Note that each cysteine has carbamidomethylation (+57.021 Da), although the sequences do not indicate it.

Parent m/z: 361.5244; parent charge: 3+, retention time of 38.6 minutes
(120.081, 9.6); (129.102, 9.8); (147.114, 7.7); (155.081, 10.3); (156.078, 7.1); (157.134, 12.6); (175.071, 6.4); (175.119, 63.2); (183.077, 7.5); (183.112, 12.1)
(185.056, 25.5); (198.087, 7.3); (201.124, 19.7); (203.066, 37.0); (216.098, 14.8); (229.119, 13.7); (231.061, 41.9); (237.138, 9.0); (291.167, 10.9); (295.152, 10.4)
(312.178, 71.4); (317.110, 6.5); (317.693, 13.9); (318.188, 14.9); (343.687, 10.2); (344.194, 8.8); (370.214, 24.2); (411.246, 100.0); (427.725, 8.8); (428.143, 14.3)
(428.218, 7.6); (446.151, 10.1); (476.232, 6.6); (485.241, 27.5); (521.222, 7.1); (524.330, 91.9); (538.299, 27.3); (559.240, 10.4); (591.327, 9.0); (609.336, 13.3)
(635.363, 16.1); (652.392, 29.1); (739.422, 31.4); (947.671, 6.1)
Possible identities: {"LDDSQLVHR": "near certain, 99%"}
Mods: none | Molecular formula: C45H75N15O16 | Calculated monoisotopic mass: 1081.5516 Da | Share of listed intensity explained: 76% | Protein: SH3 domain-containing protein (RvY_12154-1, A0A1D1VKI9) | Species: Ramazzottius varieornatus | Observed mass: 1081.551 Da
Peak assignments: int DS-CO = 175.071, y1 = 175.119, int DS-H2O = 185.056, int SQ-H2O = 198.087, a2 = 201.124, int DS = 203.066, int SQ = 216.098, b2 = 229.119, int DD = 231.061, y2-NH3 = 295.152, y2 = 312.178, y5-NH3++ = 318.188, y6++ = 370.214, y3 = 411.246, y7++ = 427.725, int DDSQ = 446.151, y8-H2O++ = 476.232, y8++ = 485.241, y4 = 524.330, b5 = 559.240, y5-NH3 = 635.363, y5 = 652.392, y6 = 739.422

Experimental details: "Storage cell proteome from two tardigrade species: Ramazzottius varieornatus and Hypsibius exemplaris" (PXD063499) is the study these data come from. Species listed for the study: Ramazzottius varieornatus and Hypsibius exemplaris. The digesting enzyme was trypsin. Recorded with HCD fragmentation (instrument: Orbitrap Exploris 480).